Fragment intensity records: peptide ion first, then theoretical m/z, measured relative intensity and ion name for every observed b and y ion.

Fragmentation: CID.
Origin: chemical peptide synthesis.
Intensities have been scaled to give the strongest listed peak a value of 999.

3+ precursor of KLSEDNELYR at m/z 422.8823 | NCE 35
165.1128 = 1 <b3^2>
169.5948 = 7 <y2^2>
175.1190 = 86 <y1>
226.1368 = 102 <y3^2>
242.1863 = 64 <b2>
287.1476 = 17 <b5^2>
290.6581 = 36 <y4^2>
329.2183 = 40 <b3>
338.1823 = 999 <y2>
344.1690 = 109 <b6^2>
347.6796 = 69 <y5^2>
405.1931 = 143 <y6^2>
408.6903 = 559 <b7^2>
451.2664 = 986 <y3>
458.2609 = 77 <b4>
465.2324 = 346 <b8^2>
469.7143 = 13 <y7^2>
513.2303 = 90 <y8^2>
546.7640 = 34 <b9^2>
569.7724 = 82 <y9^2>
573.2878 = 87 <b5>
580.3090 = 125 <y4>
687.3308 = 100 <b6>
694.3519 = 7 <y5>
809.3788 = 1 <y6>
816.3734 = 172 <b7>
929.4575 = 7 <b8>

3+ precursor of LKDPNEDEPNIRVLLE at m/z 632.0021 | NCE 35
179.1103 = 1 <b3^2>
242.1863 = 21 <b2>
261.1445 = 110 <y2>
349.1794 = 4 <b6^2>
357.2133 = 13 <b3>
374.2286 = 15 <y3>
406.6929 = 10 <b7^2>
454.2660 = 9 <b4>
471.2142 = 56 <b8^2>
473.2970 = 24 <y4>
477.2926 = 211 <y8^2>
519.7405 = 7 <b9^2>
541.8138 = 18 <y9^2>
568.3090 = 12 <b5>
576.7620 = 27 <b10^2>
599.3273 = 11 <y10^2>
663.8486 = 6 <y11^2>
697.3515 = 29 <b6>
711.3546 = 74 <b12^2>
720.8701 = 3 <y12^2>
742.4822 = 24 <y6>
760.8888 = 118 <b13^2>
812.3785 = 31 <b7>
817.4308 = 726 <b14^2>
826.9099 = 88 <y14^2>
856.5251 = 27 <y7>
873.9729 = 999 <b15^2>
890.9574 = 8 <y15^2>
941.4211 = 137 <b8>
953.5778 = 70 <y8>
1038.4739 = 1 <b9>
1082.6205 = 4 <y9>
1152.5167 = 1 <b10>
1197.6473 = 2 <y10>
1265.6008 = 1 <b11>
1326.6899 = 1 <y11>

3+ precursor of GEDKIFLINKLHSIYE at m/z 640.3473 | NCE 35
187.0713 = 13 <b2>
272.1423 = 1 <b5^2>
302.0983 = 21 <b3>
311.1237 = 728 <y2>
381.1951 = 5 <y6^2>
402.2185 = 46 <b7^2>
424.2078 = 18 <y3>
430.1932 = 63 <b4>
445.2425 = 58 <y7^2>
458.7606 = 28 <b8^2>
502.2640 = 64 <y8^2>
511.2399 = 122 <y4>
515.7820 = 40 <b9^2>
543.2773 = 178 <b5>
558.8060 = 94 <y9^2>
579.8295 = 117 <b10^2>
615.3481 = 77 <y10^2>
648.2988 = 74 <y5>
688.8823 = 116 <y11^2>
690.3457 = 228 <b6>
704.9010 = 591 <b12^2>
745.4243 = 177 <y12^2>
748.4170 = 253 <b13^2>
761.3828 = 88 <y6>
803.4298 = 535 <b7>
804.9590 = 999 <b14^2>
809.4718 = 118 <y13^2>
866.9852 = 140 <y14^2>
886.4907 = 657 <b15^2>
889.4778 = 54 <y7>
916.5139 = 306 <b8>
931.5065 = 3 <y15^2>
1003.5208 = 172 <y8>
1030.5568 = 79 <b9>
1116.6047 = 32 <y9>
1158.6517 = 12 <b10>
1229.6888 = 21 <y10>
1271.7358 = 13 <b11>
1408.7947 = 2 <b12>
1495.8268 = 1 <b13>

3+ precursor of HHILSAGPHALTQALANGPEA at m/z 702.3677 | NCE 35
219.0975 = 2 <y2>
251.1503 = 2 <b4^2>
275.1251 = 10 <b2>
316.1503 = 100 <y3>
330.1848 = 2 <b6^2>
373.1718 = 111 <y4>
388.2092 = 3 <b3>
407.2219 = 4 <b8^2>
475.7514 = 10 <b9^2>
487.2147 = 165 <y5>
501.2932 = 7 <b4>
511.2700 = 9 <b10^2>
558.2518 = 125 <y6>
567.8120 = 50 <b11^2>
588.3253 = 10 <b5>
618.3358 = 53 <b12^2>
646.8333 = 26 <y13^2>
659.3624 = 47 <b6>
671.3359 = 103 <y7>
682.3651 = 89 <b13^2>
695.3597 = 6 <y14^2>
716.3839 = 2 <b7>
717.8837 = 151 <b14^2>
742.3730 = 21 <y8>
759.3890 = 2 <y16^2>
774.4257 = 790 <b15^2>
802.9050 = 5 <y17^2>
809.9443 = 999 <b16^2>
813.4366 = 3 <b8>
859.4470 = 12 <y18^2>
866.9657 = 581 <b17^2>
870.4316 = 22 <y9>
895.4764 = 489 <b18^2>
915.9891 = 3 <y19^2>
950.4955 = 2 <b9>
971.4792 = 6 <y10>
984.5185 = 1 <y20^2>
1021.5327 = 3 <b10>
1084.5634 = 6 <y11>
1134.6167 = 4 <b11>
1155.6005 = 1 <y12>
1235.6643 = 1 <b12>
1363.7229 = 1 <b13>

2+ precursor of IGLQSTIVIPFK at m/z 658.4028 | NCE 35
284.1969 = 42 <b3>
294.1812 = 37 <y2>
358.7389 = 1 <y6^2>
391.2340 = 999 <y3>
409.2627 = 4 <y7^2>
412.2554 = 111 <b4>
499.2875 = 38 <b5>
504.3181 = 393 <y4>
516.8080 = 77 <y9^2>
573.3501 = 89 <y10^2>
600.3351 = 52 <b6>
601.8608 = 15 <y11^2>
603.3865 = 264 <y5>
713.4192 = 65 <b7>
716.4705 = 191 <y6>
812.4876 = 261 <b8>
817.5182 = 192 <y7>
904.5502 = 471 <y8>
925.5717 = 390 <b9>
1022.6245 = 10 <b10>
1032.6088 = 185 <y9>
1145.6929 = 13 <y10>
1169.6929 = 28 <b11>
1202.7144 = 52 <y11>

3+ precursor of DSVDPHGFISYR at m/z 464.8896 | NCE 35
175.1190 = 127 <y1>
203.0663 = 124 <b2>
213.1108 = 16 <y3^2>
302.1347 = 62 <b3>
326.1403 = 19 <b6^2>
338.1823 = 28 <y2>
371.6978 = 47 <y6^2>
417.1616 = 286 <b4>
425.2143 = 98 <y3>
428.1852 = 31 <b8^2>
440.2272 = 129 <y7^2>
484.7273 = 18 <b9^2>
488.7536 = 913 <y8^2>
514.2144 = 27 <b5>
528.2433 = 15 <b10^2>
538.2984 = 33 <y4>
546.2671 = 542 <y9^2>
595.8013 = 999 <y10^2>
609.7749 = 39 <b11^2>
639.3173 = 26 <y11^2>
651.2733 = 11 <b6>
685.3668 = 10 <y5>
708.2947 = 6 <b7>
742.3882 = 28 <y6>
855.3632 = 1 <b8>
976.4999 = 2 <y8>

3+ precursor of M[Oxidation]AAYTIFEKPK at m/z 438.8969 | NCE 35
147.1128 = 8 <y1>
219.0798 = 105 <b2>
244.1656 = 41 <y2>
251.1552 = 12 <y4^2>
290.1169 = 45 <b3>
324.6894 = 638 <y5^2>
372.2605 = 86 <y3>
381.2314 = 219 <y6^2>
431.7553 = 17 <y7^2>
453.1802 = 20 <b4>
501.3031 = 308 <y4>
513.2869 = 241 <y8^2>
536.2626 = 262 <b9^2>
548.8055 = 557 <y9^2>
554.2279 = 301 <b5>
584.3240 = 409 <y10^2>
584.7890 = 409 <b10^2>
648.3715 = 999 <y5>
667.3120 = 145 <b6>
761.4556 = 33 <y6>
814.3804 = 5 <b7>
862.5033 = 11 <y7>
943.4230 = 7 <b8>
1025.5667 = 1 <y8>
1071.5179 = 4 <b9>

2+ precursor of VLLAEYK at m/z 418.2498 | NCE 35
147.1128 = 7 <y1>
213.1598 = 999 <b2>
310.1761 = 197 <y2>
312.1736 = 53 <y5^2>
326.2438 = 184 <b3>
368.7156 = 25 <y6^2>
397.2809 = 38 <b4>
439.2187 = 66 <y3>
510.2558 = 559 <y4>
526.3235 = 86 <b5>
623.3399 = 876 <y5>
689.3868 = 15 <b6>
736.4240 = 206 <y6>

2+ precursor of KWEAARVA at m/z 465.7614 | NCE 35
189.1234 = 5 <y2>
244.1530 = 1 <y5^2>
258.1343 = 4 <b4^2>
315.1815 = 65 <b2>
345.2245 = 23 <y3>
371.7034 = 51 <b6^2>
401.7140 = 54 <y7^2>
416.2616 = 77 <y4>
421.2376 = 174 <b7^2>
444.2242 = 56 <b3>
487.2987 = 241 <y5>
515.2612 = 17 <b4>
586.2984 = 12 <b5>
616.3413 = 624 <y6>
742.3995 = 5 <b6>
802.4206 = 999 <y7>
841.4679 = 5 <b7>

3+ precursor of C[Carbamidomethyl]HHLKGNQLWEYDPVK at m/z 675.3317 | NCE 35
218.0815 = 7 <b3^2>
246.1812 = 20 <y2>
274.6235 = 6 <b4^2>
298.0968 = 159 <b2>
311.1658 = 3 <y5^2>
338.6710 = 5 <b5^2>
343.2340 = 415 <y3>
367.1818 = 3 <b6^2>
424.2032 = 21 <b7^2>
435.1558 = 39 <b3>
458.2609 = 28 <y4>
488.2325 = 83 <b8^2>
525.2687 = 24 <y8^2>
544.7745 = 331 <b9^2>
548.2398 = 64 <b4>
589.2980 = 49 <y9^2>
621.3243 = 130 <y5>
637.8142 = 269 <b10^2>
646.3195 = 40 <y10^2>
702.3355 = 137 <b11^2>
733.3563 = 17 <b6>
738.8777 = 76 <y12^2>
750.3668 = 178 <y6>
783.8672 = 64 <b12^2>
795.4197 = 92 <y13^2>
841.3806 = 999 <b13^2>
847.3992 = 38 <b7>
863.9492 = 705 <y14^2>
932.4786 = 18 <y15^2>
936.4462 = 517 <y7>
939.4412 = 164 <b15^2>
975.4578 = 33 <b8>
1049.5303 = 79 <y8>
1088.5417 = 28 <b9>
1177.5887 = 6 <y9>
1274.6211 = 4 <b10>
1291.6317 = 1 <y10>
1348.6532 = 13 <y11>
1403.6637 = 2 <b11>
1476.7482 = 5 <y12>
1589.8323 = 2 <y13>